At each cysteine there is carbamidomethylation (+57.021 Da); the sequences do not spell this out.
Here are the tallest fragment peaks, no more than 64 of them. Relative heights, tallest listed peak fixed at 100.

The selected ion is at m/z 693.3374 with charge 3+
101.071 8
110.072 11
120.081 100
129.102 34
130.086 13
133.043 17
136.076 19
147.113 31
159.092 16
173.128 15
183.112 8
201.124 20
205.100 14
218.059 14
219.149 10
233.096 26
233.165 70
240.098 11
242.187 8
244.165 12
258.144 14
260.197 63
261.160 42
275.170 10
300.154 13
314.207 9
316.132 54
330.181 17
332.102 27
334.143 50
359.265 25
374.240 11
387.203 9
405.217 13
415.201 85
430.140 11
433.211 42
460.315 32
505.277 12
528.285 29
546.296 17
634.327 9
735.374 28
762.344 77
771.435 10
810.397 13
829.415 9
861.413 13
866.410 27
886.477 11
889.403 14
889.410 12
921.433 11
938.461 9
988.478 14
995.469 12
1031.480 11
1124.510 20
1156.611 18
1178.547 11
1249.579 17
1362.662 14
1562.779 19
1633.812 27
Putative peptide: CGNIASILAFSDADNREPK
Reliability: high
Mods: only the fixed ones
Elemental formula: C87H140N26O31S
Precursor mass error: +0.2 ppm
Explained intensity: 25%
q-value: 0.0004
Interpreted peaks:
- imm F, 120.081
- y1-H2O, 129.102
- y1, 147.113
- y15, 1633.812
- b3, 332.102
- y14, 1562.779
- b12, 1249.579
- a1, 133.043
- b2, 218.059
- y12, 1362.662
- y1-NH3, 130.086
- y2, 244.165
- y9, 1031.480
- y10, 1178.547
- int(SIL), 314.207
- b8, 829.415

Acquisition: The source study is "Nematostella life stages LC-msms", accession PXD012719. The sample was taken from Nematostella vectensis. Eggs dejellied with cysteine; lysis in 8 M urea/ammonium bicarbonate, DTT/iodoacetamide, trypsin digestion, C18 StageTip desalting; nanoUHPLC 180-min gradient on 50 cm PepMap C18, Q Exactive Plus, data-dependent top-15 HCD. The peptides come from proteins digested with trypsin. Charge deconvolution was applied to those fragments whose charge was readable.